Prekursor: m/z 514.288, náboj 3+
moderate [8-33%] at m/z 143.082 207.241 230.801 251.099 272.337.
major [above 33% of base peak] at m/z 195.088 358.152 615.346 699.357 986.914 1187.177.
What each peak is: 615.35 [y_6]; 195.09 [b_2]; 358.15 [b_3]; 699.36 [b_6]
Best match: GHYIVEVKPQGVSK
Estimated confidence: very likely, 90%
Chemical formula: C70H113N19O20; Calculated monoisotopic mass: 1539.8409 Da; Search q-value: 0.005; Protein: Probable alpha,alpha-trehalose-phosphate synthase [UDP-forming] 7 (TPS7, Q9LMI0); Neutral mass: 1539.842 Da; Residues the ladder does not order: G1-H2, I4-E6, V7-K8, P9-K14

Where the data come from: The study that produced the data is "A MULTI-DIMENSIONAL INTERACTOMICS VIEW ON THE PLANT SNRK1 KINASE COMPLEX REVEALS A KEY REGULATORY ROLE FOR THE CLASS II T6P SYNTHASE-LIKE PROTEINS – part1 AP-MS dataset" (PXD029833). Sampled organism(s): Arabidopsis thaliana. Digestion of the proteins employed trypsin.